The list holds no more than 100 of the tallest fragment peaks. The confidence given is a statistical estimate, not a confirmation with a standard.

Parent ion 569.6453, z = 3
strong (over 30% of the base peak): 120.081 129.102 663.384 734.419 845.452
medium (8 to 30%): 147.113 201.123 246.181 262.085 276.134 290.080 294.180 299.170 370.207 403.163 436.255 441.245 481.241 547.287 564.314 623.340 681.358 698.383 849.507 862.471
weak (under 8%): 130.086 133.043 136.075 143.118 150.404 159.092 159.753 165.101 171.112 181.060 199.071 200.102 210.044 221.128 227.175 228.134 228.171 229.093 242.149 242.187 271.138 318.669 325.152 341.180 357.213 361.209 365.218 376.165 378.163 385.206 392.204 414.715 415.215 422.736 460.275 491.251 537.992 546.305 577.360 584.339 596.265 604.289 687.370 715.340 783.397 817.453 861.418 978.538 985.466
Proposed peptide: LKDINNFQAVQAAFK
Confidence: near certain, 99%
Modifications: none; Calculated monoisotopic mass: 1705.9152 Da; Share of listed intensity explained: 67%; Bond coverage: 12 of 14; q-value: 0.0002; Protein match: Tetratricopeptide repeat protein (SAMN05444388_109159, A0A1M5S7X6); Location: 563-577; Organism: Flavobacterium johnsoniae; Stretches of unproven order: L1-K2, I4-N5
Marked peaks:
immonium F	120.08
y1-H2O	129.10
y1-NH3	130.09
internal AV-CO	143.12
y1	147.11
internal AV	171.11
internal QA	200.10
internal IN	228.13
internal NN	229.09
b2	242.19
internal QAA	271.14
internal FQ	276.13
y2	294.18
internal QAV	299.17
b6-NH3++	341.18
b3	357.21
y3	365.22
internal AVQA	370.21
b7-NH3++	414.72
y4	436.26
y5-NH3	547.29
y5	564.31
b5	584.34
y6	663.38
b6-NH3	681.36
b6	698.38
y7	734.42
a7	817.45
b7	845.45
y8	862.47

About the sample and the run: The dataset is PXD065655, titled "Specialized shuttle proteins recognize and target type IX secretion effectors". organism=Flavobacterium johnsoniae. Cells cross-linked with DSSO, lysed in DDM, anti-GFP agarose pull-down, short SDS-PAGE stacking, in-gel trypsin digest; nanoLC C18 50 cm, Q Exactive Plus, data-dependent top-10 HCD, label-free quantification. Proteins were subjected to digestion with trypsin. Instrument for these spectra: Q Exactive Plus. Charge deconvolution was applied to those fragments whose charge was readable.